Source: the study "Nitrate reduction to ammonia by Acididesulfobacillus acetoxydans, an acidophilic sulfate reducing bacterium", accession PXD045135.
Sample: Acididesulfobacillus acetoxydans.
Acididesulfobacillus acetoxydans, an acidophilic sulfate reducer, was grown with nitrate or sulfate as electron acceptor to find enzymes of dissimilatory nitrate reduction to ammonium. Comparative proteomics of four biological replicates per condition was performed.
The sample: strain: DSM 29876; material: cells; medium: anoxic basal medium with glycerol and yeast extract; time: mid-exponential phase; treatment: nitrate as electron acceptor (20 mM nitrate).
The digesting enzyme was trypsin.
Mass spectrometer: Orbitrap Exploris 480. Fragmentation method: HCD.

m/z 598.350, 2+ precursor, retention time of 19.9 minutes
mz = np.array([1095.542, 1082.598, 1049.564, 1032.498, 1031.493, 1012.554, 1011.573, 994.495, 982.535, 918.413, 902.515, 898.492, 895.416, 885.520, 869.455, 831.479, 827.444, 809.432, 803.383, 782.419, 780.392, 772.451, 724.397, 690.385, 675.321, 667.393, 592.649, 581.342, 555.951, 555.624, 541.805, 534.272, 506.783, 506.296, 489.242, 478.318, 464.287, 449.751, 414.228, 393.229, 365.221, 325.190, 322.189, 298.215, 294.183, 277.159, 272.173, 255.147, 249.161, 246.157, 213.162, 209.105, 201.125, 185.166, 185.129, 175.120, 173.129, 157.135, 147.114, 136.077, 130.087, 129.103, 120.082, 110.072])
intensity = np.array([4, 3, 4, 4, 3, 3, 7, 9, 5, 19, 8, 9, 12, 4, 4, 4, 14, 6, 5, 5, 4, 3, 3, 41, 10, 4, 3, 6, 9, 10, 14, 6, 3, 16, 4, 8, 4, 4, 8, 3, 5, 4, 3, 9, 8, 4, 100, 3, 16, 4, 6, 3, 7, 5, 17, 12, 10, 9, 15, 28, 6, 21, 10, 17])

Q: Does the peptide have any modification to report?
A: No, none.

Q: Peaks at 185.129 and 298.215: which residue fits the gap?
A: The gap comes to 113.086. The residue that fits is leucine or isoleucine (L/I), residue mass 113.084.

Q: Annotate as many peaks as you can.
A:
  147.114 y_1
  294.183 y_2
  365.221 y_3
  464.287 y_4
  690.385 y_6
  827.444 y_7
  414.228 y_7++
  898.492 y_8
  449.751 y_8++
  1011.573 y_9
  506.296 y_9++
  1082.598 y_10
  541.805 y_10++
  185.129 b_2
  298.215 b_3
  831.479 b_8
  902.515 b_9
  129.103 y_1-H2O
  130.087 y_1-NH3
  277.159 y_2-NH3
  809.432 y_7-H2O
  157.135 a_2
  322.189 int(LAH)
  393.229 int(ALAH)
  110.072 imm H
  120.082 imm F

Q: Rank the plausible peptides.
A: IALAHPEVAFK
Chance of being right: 0.99
Probably co-isolated: YLDQWNEAR (2+), giving y_1 175.120, y_2 246.157, y_4 489.242, y_5 675.321, y_6 803.383, y_7 918.413, y_8 1031.493